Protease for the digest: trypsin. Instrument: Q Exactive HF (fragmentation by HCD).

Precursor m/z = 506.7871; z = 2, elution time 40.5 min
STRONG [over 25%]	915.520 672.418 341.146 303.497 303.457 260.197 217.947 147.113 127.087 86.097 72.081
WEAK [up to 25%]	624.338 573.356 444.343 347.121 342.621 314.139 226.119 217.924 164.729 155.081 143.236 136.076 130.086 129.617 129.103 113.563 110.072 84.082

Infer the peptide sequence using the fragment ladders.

The precursor sits at m/z 506.7871 with charge 2+, so the neutral mass is 1011.560 Da.

y ladder as read from the C-terminus, with water plus a proton (19.018) as the base:
y1 147.113: +128.095 = K
y2 260.197: +113.084 = L/I
y(n) 573.356: +313.159 = a stretch that the mass alone does not identify
y(n) 915.520: +342.164 = a gap, perhaps R + W
How far from the last y ion to MH+? 97.05 = P

b ions: N-terminus first, starting mass one proton (1.007):
b2 155.081: +154.074 = a gap, perhaps G + P
b3 226.119: +71.038 = A
b4 341.146: +115.027 = D
b(n) 624.338: +283.192 = a stretch that the mass alone does not identify
Gap between the last b ion and the whole peptide (MH+, less water): 370.22 = a stretch that the mass alone does not identify

Across the two ladders, b 155.081 to the complement of y 915.520: 57.03 = G
Across the two ladders, b 341.146 to the complement of y 573.356: 99.07 = V
Across the two ladders, b 624.338 to the complement of y 573.356: 184.12 = a gap, perhaps A + L/I
Across the two ladders, b 624.338 to the complement of y 260.197: 129.04 = E

Combined: PGADV<gap 184.12>ELK. These steps give only the mass of each gap. L is written for L/I.

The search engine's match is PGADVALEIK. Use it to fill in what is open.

184.12 = AL (calculated 184.121)
Total: 1011.560 Da calculated, 1011.560 Da from the precursor.

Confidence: very high
Assignments: 915.520 [y9+], 86.097 [Imm-L/I], 147.113 [y1+], 260.197 [y2+], 341.146 [b4+], 72.081 [Imm-V], 127.087 [a2+], 573.356 [y5+], 129.103 [y1-H2O+], 155.081 [b2+], 624.338 [b7+], 84.082 [Imm-K-NH3], 130.086 [y1-NH3+], 226.119 [b3+]